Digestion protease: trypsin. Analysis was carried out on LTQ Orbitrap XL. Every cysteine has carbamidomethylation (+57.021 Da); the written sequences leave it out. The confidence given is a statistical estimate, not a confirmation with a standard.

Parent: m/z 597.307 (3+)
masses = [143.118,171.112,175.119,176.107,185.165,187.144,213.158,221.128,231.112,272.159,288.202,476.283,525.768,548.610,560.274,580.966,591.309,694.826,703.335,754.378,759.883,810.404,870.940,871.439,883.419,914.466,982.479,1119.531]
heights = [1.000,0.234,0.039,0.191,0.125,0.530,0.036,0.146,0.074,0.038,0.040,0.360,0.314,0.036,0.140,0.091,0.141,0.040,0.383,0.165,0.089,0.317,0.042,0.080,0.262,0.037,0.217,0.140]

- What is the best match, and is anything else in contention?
  GITINTAHVEYN(deam)STIR
Estimated confidence: 99%

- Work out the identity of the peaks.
  143.118  a2
171.112  b2
175.119  y1
272.159  b3
288.202  y2
476.283  y4
560.274  y9++
591.309  y5
694.826  y12-NH3++
703.335  y12++
754.378  y6
759.883  y13++
810.404  y14++
883.419  y7
982.479  y8
1119.531  y9

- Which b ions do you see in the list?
  b2 and b3.

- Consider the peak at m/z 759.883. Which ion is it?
  It is y13++ at m/z 759.883: the last 13 residues (INTAHVEYNSTIR), charge 2+.